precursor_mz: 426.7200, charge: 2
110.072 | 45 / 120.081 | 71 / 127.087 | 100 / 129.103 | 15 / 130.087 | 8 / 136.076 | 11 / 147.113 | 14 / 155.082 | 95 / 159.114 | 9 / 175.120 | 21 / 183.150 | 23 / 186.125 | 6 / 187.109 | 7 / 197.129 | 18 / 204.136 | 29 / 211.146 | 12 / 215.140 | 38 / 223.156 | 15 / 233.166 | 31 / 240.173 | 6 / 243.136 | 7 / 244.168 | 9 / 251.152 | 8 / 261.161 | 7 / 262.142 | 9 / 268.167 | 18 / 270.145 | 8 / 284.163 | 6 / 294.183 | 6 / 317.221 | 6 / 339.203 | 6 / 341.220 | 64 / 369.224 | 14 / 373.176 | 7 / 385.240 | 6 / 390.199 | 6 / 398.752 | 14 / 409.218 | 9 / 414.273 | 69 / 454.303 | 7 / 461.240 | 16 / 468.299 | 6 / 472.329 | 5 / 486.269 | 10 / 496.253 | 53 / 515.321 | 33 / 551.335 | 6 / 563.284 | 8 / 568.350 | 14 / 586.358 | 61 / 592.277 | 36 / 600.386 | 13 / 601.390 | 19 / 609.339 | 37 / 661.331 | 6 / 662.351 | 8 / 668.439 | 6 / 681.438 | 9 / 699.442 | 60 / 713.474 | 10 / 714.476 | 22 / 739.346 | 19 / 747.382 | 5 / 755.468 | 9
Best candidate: LFMAQDK
Match confidence: firm
Could also be: none found
Modified residues: none
Molecular formula: C38H61N9O11S
Monoisotopic mass: 851.4211 Da
Share of listed intensity explained: 18%
From protein: Ubiquinone biosynthesis protein COQ9, mitochondrial (COQ9, Q05779)
Neutral mass: 851.425 Da
Peak assignments: 120.081 (immonium F); 129.103 (y1-H2O); 130.087 (y1-NH3); 147.113 (y1); 233.166 (a2); 261.161 (b2); 262.142 (y2); 373.176 (y3-NH3); 390.199 (y3); 461.240 (y4); 592.277 (y5); 739.346 (y6)
Likely interfering peptide: GPLATPIGK (2+), giving 155.082 (b2); 204.136 (y2); 268.167 (b3); 317.221 (y3); 339.203 (b4); 414.273 (y4); 515.321 (y5); 586.358 (y6); 699.442 (y7)

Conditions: Organism: Saccharomyces cerevisiae. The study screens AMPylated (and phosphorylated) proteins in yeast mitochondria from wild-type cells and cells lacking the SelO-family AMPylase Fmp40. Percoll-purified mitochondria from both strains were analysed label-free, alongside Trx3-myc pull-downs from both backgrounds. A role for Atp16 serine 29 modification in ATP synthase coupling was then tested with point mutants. Experimental condition: material: mitochondria; genotype: wild type; method: Orbitrap Exploris 480, DDA positive mode. Digestion: trypsin. Peptide fragmentation: HCD.